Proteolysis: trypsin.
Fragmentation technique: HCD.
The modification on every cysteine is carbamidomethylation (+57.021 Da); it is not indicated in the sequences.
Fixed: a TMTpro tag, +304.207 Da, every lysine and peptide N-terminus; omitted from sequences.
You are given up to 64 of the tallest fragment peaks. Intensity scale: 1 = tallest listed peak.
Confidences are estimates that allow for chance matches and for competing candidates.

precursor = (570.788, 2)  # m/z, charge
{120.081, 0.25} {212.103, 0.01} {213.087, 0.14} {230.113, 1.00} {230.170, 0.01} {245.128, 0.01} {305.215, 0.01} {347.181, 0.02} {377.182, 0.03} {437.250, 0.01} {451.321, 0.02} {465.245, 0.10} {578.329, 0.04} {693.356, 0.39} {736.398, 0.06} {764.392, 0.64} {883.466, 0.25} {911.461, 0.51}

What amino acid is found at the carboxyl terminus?
Asparagine, i.e. N.

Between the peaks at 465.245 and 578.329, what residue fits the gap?
The spacing comes out at 113.084. That corresponds to leucine or isoleucine (L/I), residue mass 113.084.

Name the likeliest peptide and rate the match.
CLDAFPN, probability 98%

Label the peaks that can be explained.
120.08 → immonium F
212.10 → y2-H2O
213.09 → y2-NH3
230.11 → y2
245.13 → internal FP
305.22 → whole tag
377.18 → y3
437.25 → a1
465.25 → b1
578.33 → b2
693.36 → b3
736.40 → a4
764.39 → b4
883.47 → a5
911.46 → b5

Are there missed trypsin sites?
No missed cleavages.